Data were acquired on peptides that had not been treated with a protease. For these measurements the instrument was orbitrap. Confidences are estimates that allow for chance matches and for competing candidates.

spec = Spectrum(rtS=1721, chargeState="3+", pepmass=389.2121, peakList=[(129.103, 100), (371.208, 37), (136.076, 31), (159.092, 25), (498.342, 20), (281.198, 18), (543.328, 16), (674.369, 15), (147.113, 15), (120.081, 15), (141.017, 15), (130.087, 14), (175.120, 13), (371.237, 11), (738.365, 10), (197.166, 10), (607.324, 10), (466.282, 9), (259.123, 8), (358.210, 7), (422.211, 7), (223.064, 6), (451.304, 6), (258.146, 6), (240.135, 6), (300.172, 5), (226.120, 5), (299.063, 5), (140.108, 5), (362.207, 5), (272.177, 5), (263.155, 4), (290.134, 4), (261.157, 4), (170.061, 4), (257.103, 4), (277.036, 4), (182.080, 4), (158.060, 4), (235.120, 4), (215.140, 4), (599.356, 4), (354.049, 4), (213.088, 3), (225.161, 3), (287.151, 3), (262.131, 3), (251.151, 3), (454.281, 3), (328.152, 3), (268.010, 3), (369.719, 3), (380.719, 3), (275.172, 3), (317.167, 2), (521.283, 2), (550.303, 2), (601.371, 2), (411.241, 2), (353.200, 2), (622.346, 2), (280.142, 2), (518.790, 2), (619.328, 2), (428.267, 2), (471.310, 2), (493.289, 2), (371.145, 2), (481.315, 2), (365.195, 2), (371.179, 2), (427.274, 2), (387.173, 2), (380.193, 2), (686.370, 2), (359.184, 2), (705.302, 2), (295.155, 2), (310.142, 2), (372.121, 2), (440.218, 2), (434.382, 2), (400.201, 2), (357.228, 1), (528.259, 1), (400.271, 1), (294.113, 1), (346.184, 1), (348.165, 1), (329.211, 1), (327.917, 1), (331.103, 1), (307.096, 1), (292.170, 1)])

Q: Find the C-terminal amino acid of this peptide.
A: Lysine, written K.

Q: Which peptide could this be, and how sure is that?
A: {"KIWMGKM[+15.9949]QK": "99%"}

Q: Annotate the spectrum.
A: 147.113 = y1, 275.172 = y2, 422.211 = y3, 550.303 = y4, 607.324 = y5, 738.365 = y6, 428.267 = b3, 129.103 = y1-H2O, 130.087 = y1-NH3, 258.146 = y2-NH3, 358.210 = y3-CH4SO, 543.328 = y5-CH4SO, 674.369 = y6-CH4SO, 225.161 = b2-NH3, 411.241 = b3-NH3, 400.271 = a3, 159.092 = immonium W